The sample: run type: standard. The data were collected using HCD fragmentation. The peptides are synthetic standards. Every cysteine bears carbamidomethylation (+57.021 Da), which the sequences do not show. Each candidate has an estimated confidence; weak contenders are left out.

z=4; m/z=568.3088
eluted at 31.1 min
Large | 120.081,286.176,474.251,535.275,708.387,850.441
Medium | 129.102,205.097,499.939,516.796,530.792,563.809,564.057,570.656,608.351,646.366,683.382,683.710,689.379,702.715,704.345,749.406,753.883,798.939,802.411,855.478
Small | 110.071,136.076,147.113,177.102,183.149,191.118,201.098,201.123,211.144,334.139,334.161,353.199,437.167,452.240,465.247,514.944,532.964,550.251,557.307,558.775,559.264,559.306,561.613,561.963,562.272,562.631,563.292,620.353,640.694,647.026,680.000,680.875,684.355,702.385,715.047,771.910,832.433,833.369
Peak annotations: 147.113 -> y1 +K, 353.199 -> y5++, 680.875 -> y11++, 749.406 -> y12++ +H, 499.939 -> y12+++, 798.939 -> y13++ +V, 532.964 -> y13+++, 855.478 -> y14++ +I, 570.656 -> y14+++, 608.351 -> y15+++ +I, 646.366 -> y16+++ +N, 689.379 -> y17+++ +E, 708.387 -> y18+++ +G, 205.097 -> b2 +FG, 334.139 -> b3 +E, 129.102 -> y1-H2O, 177.102 -> a2, 563.809 -> parent-H2O++++, 564.057 -> parent-NH3++++, 110.071 -> imm(H), 120.081 -> imm(F)
Match: FGENIIVHSNVIIEQRHHK
How sure: 0.99
Next best: -
PTMs: none
Elemental formula: C101H160N32O28
Calculated mass: 2269.2080 Da
Error: -0.8 ppm
Share of listed intensity explained: 47%
Cleavages seen: 10 of 18
Residues the ladder does not order: S9-E14, Q15-H18